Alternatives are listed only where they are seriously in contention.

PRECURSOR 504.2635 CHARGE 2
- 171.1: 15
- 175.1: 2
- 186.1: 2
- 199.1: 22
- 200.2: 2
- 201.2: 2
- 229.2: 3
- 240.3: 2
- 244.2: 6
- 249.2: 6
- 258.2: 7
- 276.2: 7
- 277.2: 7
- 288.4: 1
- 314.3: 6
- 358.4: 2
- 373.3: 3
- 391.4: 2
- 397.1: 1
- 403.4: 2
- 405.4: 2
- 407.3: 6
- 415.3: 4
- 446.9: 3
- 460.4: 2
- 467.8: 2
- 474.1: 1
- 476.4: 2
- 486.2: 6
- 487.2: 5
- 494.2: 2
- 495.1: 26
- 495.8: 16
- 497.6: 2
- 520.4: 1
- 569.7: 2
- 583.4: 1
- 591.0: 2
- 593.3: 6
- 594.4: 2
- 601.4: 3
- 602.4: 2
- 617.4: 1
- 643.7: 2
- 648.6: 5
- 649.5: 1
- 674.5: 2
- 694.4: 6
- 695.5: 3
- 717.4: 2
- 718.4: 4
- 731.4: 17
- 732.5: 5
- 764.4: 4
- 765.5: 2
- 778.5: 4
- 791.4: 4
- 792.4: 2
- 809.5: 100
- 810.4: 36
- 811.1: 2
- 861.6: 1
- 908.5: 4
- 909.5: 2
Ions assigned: {"244.2": "y2", "407.3": "y3", "593.3": "y4", "694.4": "y5", "809.5": "y6", "908.5": "y7", "199.1": "b2", "314.3": "b3", "415.3": "b4", "601.4": "b5", "764.4": "b6", "791.4": "y6-H2O", "171.1": "a2", "495.1": "p-H2O++", "594.4": "y4 13C", "695.5": "y5 13C", "765.5": "b6 13C", "810.4": "y6 13C", "909.5": "y7 13C"}
Top hit: VVDTWYPK [99%]
Modified residues: none
Cleavages seen: 6 of 7
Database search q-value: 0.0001
Neutral mass: 1006.512 Da

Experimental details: The study's record names Bathymodiolus thermophilus and Bathymodiolus azoricus. Recorded for this sample: material: gill tissue. Enzyme: trypsin. MS2 resolution: low (0.5 m/z tolerance).